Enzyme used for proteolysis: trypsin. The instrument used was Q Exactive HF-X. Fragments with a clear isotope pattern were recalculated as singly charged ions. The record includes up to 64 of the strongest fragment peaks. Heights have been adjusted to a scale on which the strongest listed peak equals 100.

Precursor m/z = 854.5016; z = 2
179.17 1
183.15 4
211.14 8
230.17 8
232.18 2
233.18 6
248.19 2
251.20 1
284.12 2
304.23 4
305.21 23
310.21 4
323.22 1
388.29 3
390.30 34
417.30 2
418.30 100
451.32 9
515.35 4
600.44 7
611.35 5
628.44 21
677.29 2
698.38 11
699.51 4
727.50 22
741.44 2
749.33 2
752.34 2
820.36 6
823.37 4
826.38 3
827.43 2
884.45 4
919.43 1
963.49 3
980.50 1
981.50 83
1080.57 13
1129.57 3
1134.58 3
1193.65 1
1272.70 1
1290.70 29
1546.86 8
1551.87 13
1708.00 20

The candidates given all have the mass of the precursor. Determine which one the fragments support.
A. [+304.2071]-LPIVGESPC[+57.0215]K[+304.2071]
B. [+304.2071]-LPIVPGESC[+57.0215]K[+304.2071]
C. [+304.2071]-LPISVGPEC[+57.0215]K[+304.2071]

Answer: B, [+304.2071]-LPIVPGESC[+57.0215]K[+304.2071].

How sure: almost certain, 99%
Ions assigned:
183.15 int. PI-CO
211.14 int. PI
284.12 int. PGE
305.21 tag ion
310.21 int. PIV
390.30 a1+
418.30 b1+
451.32 y1+
515.35 b2+
600.44 a3+
611.35 y2+
628.44 b3+
698.38 y3+
699.51 a4+
727.50 b4+
827.43 y4+
884.45 y5+
963.49 y6-H2O+
981.50 y6+
1080.57 y7+
1193.65 y8+
1272.70 y9-H2O+
1290.70 y9+
1708.00 parent+